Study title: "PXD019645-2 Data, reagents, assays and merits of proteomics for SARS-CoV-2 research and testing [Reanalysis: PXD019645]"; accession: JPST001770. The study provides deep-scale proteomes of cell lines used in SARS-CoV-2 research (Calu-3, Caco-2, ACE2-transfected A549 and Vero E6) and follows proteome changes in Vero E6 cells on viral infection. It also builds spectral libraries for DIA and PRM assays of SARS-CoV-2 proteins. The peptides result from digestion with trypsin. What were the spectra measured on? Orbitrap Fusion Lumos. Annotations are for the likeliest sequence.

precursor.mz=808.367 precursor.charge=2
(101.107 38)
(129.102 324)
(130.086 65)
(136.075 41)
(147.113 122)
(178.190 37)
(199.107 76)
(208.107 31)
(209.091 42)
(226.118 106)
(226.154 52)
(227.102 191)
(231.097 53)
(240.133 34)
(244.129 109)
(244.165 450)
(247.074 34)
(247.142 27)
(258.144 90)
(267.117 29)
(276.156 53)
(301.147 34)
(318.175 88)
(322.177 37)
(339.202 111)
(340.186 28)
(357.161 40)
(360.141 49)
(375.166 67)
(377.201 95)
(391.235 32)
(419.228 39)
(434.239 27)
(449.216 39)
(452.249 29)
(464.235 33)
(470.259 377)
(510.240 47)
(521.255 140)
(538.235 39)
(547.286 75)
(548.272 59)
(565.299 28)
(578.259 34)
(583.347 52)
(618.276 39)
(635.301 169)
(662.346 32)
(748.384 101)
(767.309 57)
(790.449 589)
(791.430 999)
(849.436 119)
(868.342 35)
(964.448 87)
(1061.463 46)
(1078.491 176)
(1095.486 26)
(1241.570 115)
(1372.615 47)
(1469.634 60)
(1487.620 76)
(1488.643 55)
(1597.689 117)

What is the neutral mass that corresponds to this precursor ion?
M = (m/z − 1.00728) × 2 = 1614.719 Da.

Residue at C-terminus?
It is lysine (K).

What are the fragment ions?
101.107 (a1); 129.102 (y1-H2O); 130.086 (y1-NH3); 136.075 (Imm-Y); 147.113 (y1); 226.118 (b2-H2O); 227.102 (b2-NH3); 244.129 (b2); 258.144 (y2-H2O); 276.156 (y2); 357.161 (b3-H2O); 375.166 (b3); 377.201 (y3); 464.235 (y4); 510.240 (a4); 521.255 (y5); 538.235 (b4); 618.276 (y6-NH3); 635.301 (y6); 748.384 (y7); 767.309 (b6); 849.436 (y8); 868.342 (b7); 964.448 (y9); 1061.463 (y10-NH3); 1078.491 (y10); 1095.486 (b9); 1241.570 (y11); 1372.615 (y12); 1469.634 (b13); 1487.620 (y13)

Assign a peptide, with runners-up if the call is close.
KDMYNDTLNGSTEK (prob. 0.99)

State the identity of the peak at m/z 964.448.
The ion y9 gives the peak at m/z 964.448; it corresponds to the last 9 residues (DTLNGSTEK), charge 1+.